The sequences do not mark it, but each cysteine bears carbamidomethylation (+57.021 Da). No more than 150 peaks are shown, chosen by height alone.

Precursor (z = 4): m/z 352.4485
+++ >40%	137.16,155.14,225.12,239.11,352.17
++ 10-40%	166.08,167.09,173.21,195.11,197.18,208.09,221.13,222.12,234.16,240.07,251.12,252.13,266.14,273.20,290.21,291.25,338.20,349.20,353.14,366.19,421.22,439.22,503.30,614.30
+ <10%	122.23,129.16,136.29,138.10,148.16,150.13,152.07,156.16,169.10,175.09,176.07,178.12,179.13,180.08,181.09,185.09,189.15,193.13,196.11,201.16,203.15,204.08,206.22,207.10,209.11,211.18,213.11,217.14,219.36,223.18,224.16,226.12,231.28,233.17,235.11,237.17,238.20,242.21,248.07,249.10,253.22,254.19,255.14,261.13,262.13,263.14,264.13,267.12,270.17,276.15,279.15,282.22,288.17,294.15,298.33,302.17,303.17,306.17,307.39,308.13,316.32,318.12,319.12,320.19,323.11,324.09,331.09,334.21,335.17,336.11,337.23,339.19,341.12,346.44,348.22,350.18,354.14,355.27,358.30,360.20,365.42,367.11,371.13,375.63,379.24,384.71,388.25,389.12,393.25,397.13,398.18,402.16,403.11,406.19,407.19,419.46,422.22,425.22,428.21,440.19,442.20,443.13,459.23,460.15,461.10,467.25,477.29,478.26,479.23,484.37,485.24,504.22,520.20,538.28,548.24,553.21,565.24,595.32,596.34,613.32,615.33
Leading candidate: THLSLSHQPDK(+8)K(+8)
Est. probability: 99%
Modified residues: a heavy SILAC label on K11 and a heavy SILAC label on K12 | Molecular formula: C48[13C]12H99N15[15N]4O19 | Calculated mass: 1405.7649 Da | Precursor error: +0.0 ppm | Backbone bonds with an ion: 5 of 11 | Protein: Monofunctional C1-tetrahydrofolate synthase, mitochondrial (MTHFD1L, Q6UB35) | Organism: Homo sapiens | Stretches of unproven order: T1-H2, L3-S4, L5-Q8, P9-D10
Peak annotations: y1 (155.14), y2 (291.25), y4 (503.30), b2 (239.11), b4 (439.22), y1-H2O (137.16), y2-H2O (273.20), y5-H2O (613.32), y5-NH3 (614.30), b2-H2O (221.13), b4-H2O (421.22), b4-H2O 13C (422.22), b4 13C (440.19), y4 13C (504.22), y5-NH3 13C (615.33)

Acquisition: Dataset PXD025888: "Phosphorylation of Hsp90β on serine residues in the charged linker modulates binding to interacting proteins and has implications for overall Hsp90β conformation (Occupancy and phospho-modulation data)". Sample organism: Homo sapiens. Note that the instrument was Orbitrap Fusion. Fragment masses are of low resolution, good to about 0.5 m/z.